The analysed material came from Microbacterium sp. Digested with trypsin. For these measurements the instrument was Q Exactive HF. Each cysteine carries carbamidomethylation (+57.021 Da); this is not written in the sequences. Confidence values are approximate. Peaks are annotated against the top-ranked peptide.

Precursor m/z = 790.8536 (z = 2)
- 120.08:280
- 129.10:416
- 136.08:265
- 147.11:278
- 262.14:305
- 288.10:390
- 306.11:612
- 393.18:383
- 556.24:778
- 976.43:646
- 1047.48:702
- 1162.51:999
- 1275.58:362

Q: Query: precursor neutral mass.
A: With 1.00728 as the proton mass, (m/z − 1.00728) × 2 = 1579.693 Da.

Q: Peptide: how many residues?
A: The peptide has 14 residues.

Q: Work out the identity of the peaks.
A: 147.11 y1 +K, 262.14 y2 +D, 393.18 y3 +M, 556.24 y4 +Y, 976.43 y8, 1047.48 y9 +A, 1162.51 y10 +D, 1275.58 y11 +L, 306.11 b3 +GTM[+15.9949], 129.10 y1-H2O, 288.10 b3-H2O, 120.08 immonium F, 136.08 immonium Y

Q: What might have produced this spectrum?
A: GTM[+15.9949]LDASSVFYMDK [almost certain]

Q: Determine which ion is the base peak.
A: The identity of the m/z 1162.51 peak is y10: the last 10 residues (DASSVFYMDK), charge 1+.